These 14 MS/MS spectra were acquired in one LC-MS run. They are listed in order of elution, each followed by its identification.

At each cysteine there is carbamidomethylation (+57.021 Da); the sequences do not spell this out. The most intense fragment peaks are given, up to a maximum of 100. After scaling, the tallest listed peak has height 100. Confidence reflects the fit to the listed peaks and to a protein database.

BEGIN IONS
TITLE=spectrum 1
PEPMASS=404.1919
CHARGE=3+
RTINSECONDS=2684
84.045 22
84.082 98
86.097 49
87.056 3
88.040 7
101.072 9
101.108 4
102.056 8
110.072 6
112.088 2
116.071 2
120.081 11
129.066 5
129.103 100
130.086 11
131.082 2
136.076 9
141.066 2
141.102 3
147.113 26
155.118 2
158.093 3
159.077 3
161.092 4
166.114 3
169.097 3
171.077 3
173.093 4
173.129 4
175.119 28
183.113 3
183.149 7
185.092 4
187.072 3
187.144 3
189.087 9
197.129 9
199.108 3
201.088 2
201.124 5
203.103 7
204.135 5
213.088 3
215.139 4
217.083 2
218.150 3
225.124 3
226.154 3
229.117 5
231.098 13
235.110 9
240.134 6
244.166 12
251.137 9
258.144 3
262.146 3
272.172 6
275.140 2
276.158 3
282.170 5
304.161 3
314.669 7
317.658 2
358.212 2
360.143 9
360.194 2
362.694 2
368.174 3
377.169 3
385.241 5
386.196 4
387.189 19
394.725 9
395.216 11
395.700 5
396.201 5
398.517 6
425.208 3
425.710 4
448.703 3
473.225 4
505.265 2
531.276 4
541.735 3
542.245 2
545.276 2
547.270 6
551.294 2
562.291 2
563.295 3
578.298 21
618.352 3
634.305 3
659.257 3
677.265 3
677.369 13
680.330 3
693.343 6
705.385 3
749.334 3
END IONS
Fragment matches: 147.113 = y1; 634.305 = y5; 317.658 = y5(2+); 749.334 = y6; 448.703 = y7(2+); 541.735 = y9(2+); 129.103 = y1-H2O; 130.086 = y1-NH3; 251.137 = y4-H2O(2+); 183.113 = b2-NH3; 101.108 = a1; 398.517 = prec-NH3(3+); 84.045 = immonium E-H2O; 84.082 = immonium K-NH3; 88.040 = immonium D; 102.056 = immonium E; 120.081 = immonium F
Candidate sequences:
  KADFDDEKDK - fairly high
Precursor mass error: +2.1 ppm; Bonds covered: 5 of 9

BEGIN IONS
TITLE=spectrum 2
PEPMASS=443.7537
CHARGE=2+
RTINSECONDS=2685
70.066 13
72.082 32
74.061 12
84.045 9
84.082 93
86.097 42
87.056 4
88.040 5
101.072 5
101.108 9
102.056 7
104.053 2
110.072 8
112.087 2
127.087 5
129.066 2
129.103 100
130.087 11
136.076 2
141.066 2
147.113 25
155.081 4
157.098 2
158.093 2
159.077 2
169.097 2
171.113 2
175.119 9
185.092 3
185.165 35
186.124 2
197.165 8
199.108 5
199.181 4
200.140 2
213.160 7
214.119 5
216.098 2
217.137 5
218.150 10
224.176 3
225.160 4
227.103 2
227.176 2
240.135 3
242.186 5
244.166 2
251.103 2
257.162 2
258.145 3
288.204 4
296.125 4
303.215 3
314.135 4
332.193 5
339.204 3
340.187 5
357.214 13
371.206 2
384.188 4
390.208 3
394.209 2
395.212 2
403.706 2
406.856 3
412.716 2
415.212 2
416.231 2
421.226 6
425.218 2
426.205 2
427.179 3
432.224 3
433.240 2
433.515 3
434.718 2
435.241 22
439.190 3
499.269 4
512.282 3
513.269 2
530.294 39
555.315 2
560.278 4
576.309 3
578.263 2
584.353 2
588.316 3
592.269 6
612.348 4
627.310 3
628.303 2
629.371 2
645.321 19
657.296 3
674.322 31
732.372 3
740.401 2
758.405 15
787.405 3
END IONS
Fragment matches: 147.113 = y1; 332.193 = y3; 433.240 = y4; 530.294 = y5; 645.321 = y6; 758.405 = y7; 242.186 = b2; 357.214 = b3; 555.315 = b5; 740.401 = b7; 129.103 = y1-H2O; 130.087 = y1-NH3; 257.162 = y2-H2O; 258.145 = y2-NH3; 512.282 = y5-H2O; 513.269 = y5-NH3; 627.310 = y6-H2O; 224.176 = b2-H2O; 225.160 = b2-NH3; 339.204 = b3-H2O; 340.187 = b3-NH3; 101.108 = a1; 435.241 = prec-NH3(2+); 296.125 = int. DPT-H2O; 314.135 = int. DPT; 384.188 = int. PTGQ; 70.066 = immonium P; 74.061 = immonium T; 84.045 = immonium Q-NH3; 84.082 = immonium K-NH3; 86.097 = immonium L/I; 88.040 = immonium D; 101.072 = immonium Q
Candidate sequences:
  KLDPTGQK - high
Precursor mass error: +1.0 ppm; Bonds covered: 6 of 7

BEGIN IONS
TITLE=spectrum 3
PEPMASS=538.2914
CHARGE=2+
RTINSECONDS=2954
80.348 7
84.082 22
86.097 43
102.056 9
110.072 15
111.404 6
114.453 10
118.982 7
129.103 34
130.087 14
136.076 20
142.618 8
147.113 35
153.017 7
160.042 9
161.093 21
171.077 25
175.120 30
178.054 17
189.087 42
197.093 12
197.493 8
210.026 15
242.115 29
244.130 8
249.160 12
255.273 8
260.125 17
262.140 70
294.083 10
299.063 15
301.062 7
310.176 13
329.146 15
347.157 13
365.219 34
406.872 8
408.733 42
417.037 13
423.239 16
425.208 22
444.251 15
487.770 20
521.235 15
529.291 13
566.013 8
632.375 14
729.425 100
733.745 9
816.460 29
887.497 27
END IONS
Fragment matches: 175.120 = y1; 632.375 = y5; 729.425 = y6; 365.219 = y6(2+); 816.460 = y7; 408.733 = y7(2+); 887.497 = y8; 444.251 = y8(2+); 487.770 = y9(2+); 189.087 = b2; 260.125 = b3; 347.157 = b4; 171.077 = b2-H2O; 242.115 = b3-H2O; 329.146 = b4-H2O; 161.093 = a2; 529.291 = prec-H2O(2+); 84.082 = immonium K-NH3; 86.097 = immonium L/I; 102.056 = immonium E
Candidate sequences:
  TSASPESLKR - high
Precursor mass error: +1.2 ppm; Bonds covered: 6 of 9

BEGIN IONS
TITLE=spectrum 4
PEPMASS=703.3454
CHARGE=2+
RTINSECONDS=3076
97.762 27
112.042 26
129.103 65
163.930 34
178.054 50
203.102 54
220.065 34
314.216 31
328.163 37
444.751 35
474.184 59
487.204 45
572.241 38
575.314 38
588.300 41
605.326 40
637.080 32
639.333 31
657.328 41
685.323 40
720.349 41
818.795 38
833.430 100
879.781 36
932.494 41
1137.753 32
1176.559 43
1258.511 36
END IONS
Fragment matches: 605.326 = y5; 720.349 = y6; 833.430 = y7; 932.494 = y8; 588.300 = y10(2+); 474.184 = b4; 129.103 = y1-H2O; 203.102 = a2
Candidate sequences:
  TENEVLDEKNSK - fairly high
Precursor mass error: +2.1 ppm; Bonds covered: 5 of 11

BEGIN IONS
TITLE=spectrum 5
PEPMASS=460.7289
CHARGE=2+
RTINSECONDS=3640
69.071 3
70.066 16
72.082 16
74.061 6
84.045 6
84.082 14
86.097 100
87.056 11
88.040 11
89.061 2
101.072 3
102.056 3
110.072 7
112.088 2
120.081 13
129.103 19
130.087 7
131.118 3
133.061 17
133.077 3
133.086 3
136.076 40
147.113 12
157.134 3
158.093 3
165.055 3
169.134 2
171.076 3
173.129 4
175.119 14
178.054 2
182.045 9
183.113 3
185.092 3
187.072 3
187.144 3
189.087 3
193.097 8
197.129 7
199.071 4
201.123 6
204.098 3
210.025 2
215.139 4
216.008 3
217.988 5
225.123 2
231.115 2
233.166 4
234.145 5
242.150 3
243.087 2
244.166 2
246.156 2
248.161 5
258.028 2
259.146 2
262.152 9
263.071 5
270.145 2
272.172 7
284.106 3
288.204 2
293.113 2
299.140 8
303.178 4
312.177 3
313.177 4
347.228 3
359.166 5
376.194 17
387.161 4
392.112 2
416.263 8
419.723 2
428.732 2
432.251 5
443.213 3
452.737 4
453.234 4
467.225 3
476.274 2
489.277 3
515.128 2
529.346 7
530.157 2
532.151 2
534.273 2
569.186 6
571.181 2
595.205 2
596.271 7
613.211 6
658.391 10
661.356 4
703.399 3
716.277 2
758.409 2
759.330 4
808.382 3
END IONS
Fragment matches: 175.119 = y1; 303.178 = y2; 416.263 = y3; 529.346 = y4; 658.391 = y5; 263.071 = b2; 392.112 = b3; 158.093 = y1-NH3; 199.071 = b2-CH4SO; 88.040 = a1; 428.732 = prec-CH4SO(2+); 84.045 = immonium E-H2O; 86.097 = immonium L/I; 101.072 = immonium Q; 102.056 = immonium E; 112.088 = immonium R-NH3
Candidate sequences:
  DM(ox)ELIQR - high
Precursor mass error: -0.1 ppm; Bonds covered: 5 of 6

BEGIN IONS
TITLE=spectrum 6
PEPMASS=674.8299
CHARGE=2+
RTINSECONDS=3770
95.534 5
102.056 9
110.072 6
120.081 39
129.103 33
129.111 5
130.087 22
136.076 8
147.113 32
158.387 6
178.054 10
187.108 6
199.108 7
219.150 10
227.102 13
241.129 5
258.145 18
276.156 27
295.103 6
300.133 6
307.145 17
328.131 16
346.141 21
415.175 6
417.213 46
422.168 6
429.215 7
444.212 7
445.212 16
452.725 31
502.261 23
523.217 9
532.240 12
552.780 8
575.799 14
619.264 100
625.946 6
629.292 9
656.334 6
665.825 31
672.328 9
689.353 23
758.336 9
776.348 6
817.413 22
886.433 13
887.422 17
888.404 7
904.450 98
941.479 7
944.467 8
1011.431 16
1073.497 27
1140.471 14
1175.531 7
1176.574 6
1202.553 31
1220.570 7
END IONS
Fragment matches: 147.113 = y1; 276.156 = y2; 689.353 = y5; 817.413 = y6; 904.450 = y7; 452.725 = y7(2+); 502.261 = y8(2+); 575.799 = y9(2+); 346.141 = b3; 445.212 = b4; 532.240 = b5; 944.467 = b8; 1073.497 = b9; 1202.553 = b10; 129.103 = y1-H2O; 130.087 = y1-NH3; 258.145 = y2-H2O; 672.328 = y5-NH3; 886.433 = y7-H2O; 887.422 = y7-NH3; 444.212 = y7-NH3(2+); 1220.570 = y10-NH3; 328.131 = b3-H2O; 417.213 = a4; 665.825 = prec-H2O(2+); 187.108 = int. VS; 102.056 = immonium E; 120.081 = immonium F
Candidate sequences:
  (pyro)-QSFVSQQREEK - high
Precursor mass error: +2.5 ppm; Bonds covered: 8 of 10

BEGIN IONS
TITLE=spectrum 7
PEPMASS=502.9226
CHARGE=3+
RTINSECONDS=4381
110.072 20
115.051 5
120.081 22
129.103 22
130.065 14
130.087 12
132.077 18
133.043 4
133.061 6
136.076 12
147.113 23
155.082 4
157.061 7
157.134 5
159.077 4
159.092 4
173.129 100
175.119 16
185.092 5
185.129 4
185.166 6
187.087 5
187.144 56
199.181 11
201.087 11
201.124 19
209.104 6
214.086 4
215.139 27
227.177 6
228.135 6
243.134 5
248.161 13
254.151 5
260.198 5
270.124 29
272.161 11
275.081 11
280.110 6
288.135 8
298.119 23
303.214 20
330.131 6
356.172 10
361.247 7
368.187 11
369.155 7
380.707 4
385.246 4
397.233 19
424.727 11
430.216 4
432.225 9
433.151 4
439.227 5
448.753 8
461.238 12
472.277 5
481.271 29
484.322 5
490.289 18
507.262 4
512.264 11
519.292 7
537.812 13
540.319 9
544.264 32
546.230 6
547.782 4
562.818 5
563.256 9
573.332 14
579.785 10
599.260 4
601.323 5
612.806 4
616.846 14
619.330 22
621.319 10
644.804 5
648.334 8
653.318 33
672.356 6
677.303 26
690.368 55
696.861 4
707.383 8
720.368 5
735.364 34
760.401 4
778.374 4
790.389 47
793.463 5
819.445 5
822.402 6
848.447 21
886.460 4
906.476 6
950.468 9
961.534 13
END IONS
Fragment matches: 175.119 = y1; 303.214 = y2; 519.292 = y4; 648.334 = y5; 735.364 = y6; 368.187 = y6(2+); 848.447 = y7; 424.727 = y7(2+); 961.534 = y8; 481.271 = y8(2+); 537.812 = y9(2+); 573.332 = y10(2+); 616.846 = y11(2+); 696.861 = y12(2+); 275.081 = b2; 433.151 = b4; 546.230 = b5; 133.043 = immonium C(cam)
Candidate sequences:
  NCSAILLSETDKR - high
Precursor mass error: -3.2 ppm; Bonds covered: 11 of 12

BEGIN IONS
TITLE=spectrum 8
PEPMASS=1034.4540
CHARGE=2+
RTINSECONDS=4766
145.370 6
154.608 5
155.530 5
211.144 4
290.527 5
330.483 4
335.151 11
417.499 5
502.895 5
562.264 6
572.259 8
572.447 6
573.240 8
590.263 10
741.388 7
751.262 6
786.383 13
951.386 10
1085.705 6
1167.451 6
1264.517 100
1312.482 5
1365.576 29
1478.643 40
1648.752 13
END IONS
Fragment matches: 335.151 = y2; 751.262 = y6; 951.386 = y8; 1167.451 = y10; 1264.517 = y11; 1365.576 = y12; 1478.643 = y13; 1648.752 = y15; 590.263 = b6; 573.240 = b6-NH3; 786.383 = b8-H2O; 562.264 = a6
Candidate sequences:
  GTNM(ox)GILTPSESLGEDDCR - fairly high
Precursor mass error: +2.4 ppm; Bonds covered: 8 of 18

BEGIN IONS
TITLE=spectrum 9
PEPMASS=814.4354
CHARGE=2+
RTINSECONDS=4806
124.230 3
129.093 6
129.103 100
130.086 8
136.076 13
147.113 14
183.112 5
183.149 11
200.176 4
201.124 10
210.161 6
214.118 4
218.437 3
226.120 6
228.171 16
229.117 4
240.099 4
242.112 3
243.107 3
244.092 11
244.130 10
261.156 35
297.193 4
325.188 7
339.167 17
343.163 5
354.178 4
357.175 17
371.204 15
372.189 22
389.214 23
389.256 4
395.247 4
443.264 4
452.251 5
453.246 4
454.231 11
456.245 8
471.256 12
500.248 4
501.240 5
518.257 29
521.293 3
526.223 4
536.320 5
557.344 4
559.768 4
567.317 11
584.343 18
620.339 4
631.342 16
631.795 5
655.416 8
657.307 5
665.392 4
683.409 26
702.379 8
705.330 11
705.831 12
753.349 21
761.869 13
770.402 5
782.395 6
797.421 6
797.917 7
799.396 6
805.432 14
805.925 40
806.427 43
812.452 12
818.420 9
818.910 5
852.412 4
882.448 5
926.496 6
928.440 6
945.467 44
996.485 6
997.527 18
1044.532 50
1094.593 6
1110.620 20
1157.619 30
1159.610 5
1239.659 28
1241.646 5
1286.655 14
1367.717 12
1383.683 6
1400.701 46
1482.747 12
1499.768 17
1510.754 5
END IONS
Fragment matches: 147.113 = y1; 261.156 = y2; 389.214 = y3; 518.257 = y4; 631.342 = y5; 702.379 = y6; 945.467 = y8; 1044.532 = y9; 1157.619 = y10; 1286.655 = y11; 1400.701 = y12; 1499.768 = y13; 228.171 = b2; 471.256 = b4; 584.343 = b5; 683.409 = b6; 812.452 = b7; 926.496 = b8; 997.527 = b9; 1110.620 = b10; 1239.659 = b11; 620.339 = b11(2+); 1367.717 = b12; 129.103 = y1-H2O; 130.086 = y1-NH3; 244.130 = y2-NH3; 371.204 = y3-H2O; 372.189 = y3-NH3; 500.248 = y4-H2O; 799.396 = y7-NH3; 928.440 = y8-NH3; 1383.683 = y12-NH3; 1482.747 = y13-NH3; 210.161 = b2-H2O; 325.188 = b3-NH3; 453.246 = b4-H2O; 454.231 = b4-NH3; 567.317 = b5-NH3; 200.176 = a2; 443.264 = a4; 655.416 = a6; 805.432 = prec-H2O(2+); 805.925 = prec-NH3(2+); 201.124 = int. VE-CO; 214.118 = int. VN; 229.117 = int. VE; 243.107 = int. QN; 244.092 = int. NE; 339.167 = int. NEL-H2O; 343.163 = int. VNE; 357.175 = int. NEL; 456.245 = int. VNEL; 806.427 = prec-NH3(2+) isotope
Candidate sequences:
  KVNELVENALEQNK - high
Precursor mass error: -0.9 ppm; Bonds covered: 13 of 13

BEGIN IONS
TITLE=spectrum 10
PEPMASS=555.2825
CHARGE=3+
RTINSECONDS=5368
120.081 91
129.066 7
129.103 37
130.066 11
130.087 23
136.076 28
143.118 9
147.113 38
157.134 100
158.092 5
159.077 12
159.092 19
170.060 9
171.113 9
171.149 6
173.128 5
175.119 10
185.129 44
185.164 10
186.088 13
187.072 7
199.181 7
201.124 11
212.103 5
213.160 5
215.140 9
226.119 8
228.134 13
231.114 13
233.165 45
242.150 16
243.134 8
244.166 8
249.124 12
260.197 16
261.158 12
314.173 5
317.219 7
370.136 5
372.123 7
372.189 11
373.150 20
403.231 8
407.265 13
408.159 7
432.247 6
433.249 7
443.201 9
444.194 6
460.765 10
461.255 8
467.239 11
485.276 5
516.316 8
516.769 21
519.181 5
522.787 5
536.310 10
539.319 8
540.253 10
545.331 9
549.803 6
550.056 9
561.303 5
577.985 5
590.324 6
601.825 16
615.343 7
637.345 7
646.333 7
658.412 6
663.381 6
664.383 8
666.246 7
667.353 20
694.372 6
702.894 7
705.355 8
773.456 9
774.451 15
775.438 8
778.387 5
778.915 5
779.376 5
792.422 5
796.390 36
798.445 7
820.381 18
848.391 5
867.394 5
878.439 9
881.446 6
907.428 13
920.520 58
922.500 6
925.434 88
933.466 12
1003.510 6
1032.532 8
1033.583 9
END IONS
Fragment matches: 175.119 = y1; 590.324 = y5; 705.355 = y6; 820.381 = y7; 933.466 = y8; 467.239 = y8(2+); 1032.532 = y9; 516.769 = y9(2+); 601.825 = y11(2+); 637.345 = y12(2+); 694.372 = y13(2+); 158.092 = y1-NH3; 373.150 = b3-H2O; 444.194 = b4-H2O; 249.124 = a2; 120.081 = immonium F
Candidate sequences:
  EFNAGIVLDDATKDR - high
Precursor mass error: +2.6 ppm; Bonds covered: 9 of 14

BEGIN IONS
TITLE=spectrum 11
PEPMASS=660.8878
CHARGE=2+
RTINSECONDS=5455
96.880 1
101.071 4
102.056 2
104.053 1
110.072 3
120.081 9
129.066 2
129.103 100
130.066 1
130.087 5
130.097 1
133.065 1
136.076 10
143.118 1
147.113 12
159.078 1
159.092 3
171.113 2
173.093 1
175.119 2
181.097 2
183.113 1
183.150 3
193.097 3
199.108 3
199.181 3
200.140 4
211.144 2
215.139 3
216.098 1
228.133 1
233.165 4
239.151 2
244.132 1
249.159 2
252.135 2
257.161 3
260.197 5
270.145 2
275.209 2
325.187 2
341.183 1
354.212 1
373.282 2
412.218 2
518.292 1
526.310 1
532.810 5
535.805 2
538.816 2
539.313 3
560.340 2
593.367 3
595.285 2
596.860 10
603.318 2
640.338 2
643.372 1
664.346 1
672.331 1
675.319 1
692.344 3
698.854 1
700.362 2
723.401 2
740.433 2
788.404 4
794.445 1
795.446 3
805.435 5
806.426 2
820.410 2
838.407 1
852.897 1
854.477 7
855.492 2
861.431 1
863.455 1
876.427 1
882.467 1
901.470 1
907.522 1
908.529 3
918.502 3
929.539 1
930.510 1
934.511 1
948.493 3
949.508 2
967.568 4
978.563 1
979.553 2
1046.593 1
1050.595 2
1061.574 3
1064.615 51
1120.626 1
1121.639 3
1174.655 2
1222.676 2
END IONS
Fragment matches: 147.113 = y1; 260.197 = y2; 373.282 = y3; 593.367 = y5; 740.433 = y6; 854.477 = y7; 967.568 = y8; 1064.615 = y9; 532.810 = y9(2+); 596.860 = y10(2+); 129.066 = b2; 257.161 = b3; 354.212 = b4; 948.493 = b9; 1061.574 = b10; 1174.655 = b11; 129.103 = y1-H2O; 130.087 = y1-NH3; 723.401 = y6-NH3; 239.151 = b3-H2O; 101.071 = a2; 325.187 = int. PIN; 692.344 = int. PINFGY; 120.081 = immonium F; 136.076 = immonium Y
Candidate sequences:
  GAKPINFGYLIK - high
Precursor mass error: +0.7 ppm; Bonds covered: 9 of 11

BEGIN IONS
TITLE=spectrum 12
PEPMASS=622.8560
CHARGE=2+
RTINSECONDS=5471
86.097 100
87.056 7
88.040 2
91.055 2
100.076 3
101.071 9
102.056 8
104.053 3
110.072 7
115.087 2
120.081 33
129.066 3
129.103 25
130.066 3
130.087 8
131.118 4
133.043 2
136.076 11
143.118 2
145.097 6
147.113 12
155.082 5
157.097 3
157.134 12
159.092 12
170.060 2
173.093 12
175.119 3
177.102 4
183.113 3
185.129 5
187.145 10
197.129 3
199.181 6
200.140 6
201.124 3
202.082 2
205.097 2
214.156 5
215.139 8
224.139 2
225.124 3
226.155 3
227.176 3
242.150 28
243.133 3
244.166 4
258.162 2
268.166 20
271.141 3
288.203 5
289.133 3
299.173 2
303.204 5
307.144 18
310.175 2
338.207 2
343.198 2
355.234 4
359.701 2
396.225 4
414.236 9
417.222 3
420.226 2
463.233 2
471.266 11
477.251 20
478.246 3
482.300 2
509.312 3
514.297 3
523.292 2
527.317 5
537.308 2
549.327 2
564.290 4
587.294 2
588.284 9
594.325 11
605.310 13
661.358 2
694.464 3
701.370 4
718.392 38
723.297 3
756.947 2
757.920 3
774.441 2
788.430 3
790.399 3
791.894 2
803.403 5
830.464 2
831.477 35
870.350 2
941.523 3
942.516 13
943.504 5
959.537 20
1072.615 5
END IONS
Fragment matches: 147.113 = y1; 307.144 = y2; 420.226 = y3; 477.251 = y4; 605.310 = y5; 718.392 = y6; 359.701 = y6(2+); 831.477 = y7; 959.537 = y8; 1072.615 = y9; 173.093 = b2; 414.236 = b4; 527.317 = b5; 129.103 = y1-H2O; 130.087 = y1-NH3; 289.133 = y2-H2O; 588.284 = y5-NH3; 701.370 = y6-NH3; 942.516 = y8-NH3; 155.082 = b2-H2O; 268.166 = b3-H2O; 396.225 = b4-H2O; 509.312 = b5-H2O; 145.097 = a2; 187.145 = int. TI-CO; 197.129 = int. TI-H2O; 199.181 = int. IL-CO; 214.156 = int. IQ-CO; 215.139 = int. TI; 227.176 = int. IL; 242.150 = int. IQ; 299.173 = int. LQG; 343.198 = int. TIQ; 355.234 = int. IQI; 86.097 = immonium L/I; 101.071 = immonium Q; 133.043 = immonium C(cam)
Candidate sequences:
  ATIQILQGICK - high
Precursor mass error: +1.3 ppm; Bonds covered: 9 of 10

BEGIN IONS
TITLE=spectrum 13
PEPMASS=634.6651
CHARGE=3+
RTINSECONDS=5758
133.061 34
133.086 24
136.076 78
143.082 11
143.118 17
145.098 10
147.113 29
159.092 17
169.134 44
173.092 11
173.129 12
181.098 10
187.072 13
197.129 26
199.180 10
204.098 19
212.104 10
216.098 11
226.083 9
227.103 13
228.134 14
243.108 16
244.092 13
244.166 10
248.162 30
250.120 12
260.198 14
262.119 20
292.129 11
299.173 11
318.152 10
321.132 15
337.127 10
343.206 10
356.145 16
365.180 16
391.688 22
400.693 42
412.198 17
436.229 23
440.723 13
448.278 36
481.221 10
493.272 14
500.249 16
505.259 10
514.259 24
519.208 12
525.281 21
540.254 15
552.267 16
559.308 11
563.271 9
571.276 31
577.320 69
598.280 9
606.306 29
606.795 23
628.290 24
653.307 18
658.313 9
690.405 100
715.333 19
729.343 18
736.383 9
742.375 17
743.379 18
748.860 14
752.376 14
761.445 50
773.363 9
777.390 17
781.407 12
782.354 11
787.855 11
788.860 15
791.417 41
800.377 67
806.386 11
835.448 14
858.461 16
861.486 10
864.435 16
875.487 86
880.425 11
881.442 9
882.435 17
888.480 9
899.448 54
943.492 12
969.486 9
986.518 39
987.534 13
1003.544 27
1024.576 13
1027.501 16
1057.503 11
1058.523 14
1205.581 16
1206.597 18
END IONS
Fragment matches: 147.113 = y1; 248.162 = y2; 448.278 = y4; 577.320 = y5; 690.405 = y6; 761.445 = y7; 875.487 = y8; 1003.544 = y9; 628.290 = b5; 729.343 = b6; 365.180 = b6(2+); 800.377 = b7; 400.693 = b7(2+); 899.448 = b8; 1027.501 = b9; 514.259 = b9(2+); 571.276 = b10(2+); 606.795 = b11(2+); 559.308 = y5-H2O; 858.461 = y8-NH3; 986.518 = y9-NH3; 493.272 = y9-H2O(2+); 736.383 = b7-CH4SO; 391.688 = b7-H2O(2+); 835.448 = b8-CH4SO; 881.442 = b8-H2O; 598.280 = b11-NH3(2+); 145.098 = int. TA-CO; 173.092 = int. TA; 228.134 = int. VQ; 243.108 = int. QN; 299.173 = int. AVQ; 481.221 = int. PM(ox)HV; 653.307 = int. PM(ox)HVTA
Candidate sequences:
  FPM(ox)HVTAVQNAIESITK - high
Precursor mass error: +0.9 ppm; Bonds covered: 11 of 16

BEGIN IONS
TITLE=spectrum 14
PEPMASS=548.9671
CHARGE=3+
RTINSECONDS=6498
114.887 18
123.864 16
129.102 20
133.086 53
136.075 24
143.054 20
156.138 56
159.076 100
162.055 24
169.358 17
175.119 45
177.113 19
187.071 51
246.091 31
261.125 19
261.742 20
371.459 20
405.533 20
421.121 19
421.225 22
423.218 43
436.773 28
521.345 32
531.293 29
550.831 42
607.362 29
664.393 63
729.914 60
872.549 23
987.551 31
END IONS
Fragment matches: 872.549 = y7; 436.773 = y7(2+); 987.551 = y8; 550.831 = y9(2+); 607.362 = y10(2+); 664.393 = y11(2+); 729.914 = y12(2+); 187.071 = b2; 129.102 = y1-H2O; 159.076 = a2; 246.091 = int. MN
Candidate sequences:
  DAMNLLDGIKQWLK - fairly high
Precursor mass error: +5.4 ppm; Bonds covered: 6 of 13

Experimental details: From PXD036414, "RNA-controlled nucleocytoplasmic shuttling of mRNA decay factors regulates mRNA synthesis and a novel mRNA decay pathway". The analysed material came from Saccharomyces cerevisiae. FLAG-tagged Xrn1 interactome affinity purified from yeast, separated by SDS-PAGE, in-gel trypsin digestion, LC-MS/MS on Q Exactive. Experimental condition: treatment: anti-FLAG pull-down (bait Xrn1-FLAG); extract: SDS-PAGE in-gel tryptic digest. Proteins were proteolysed with trypsin. Measured on Q Exactive (HCD).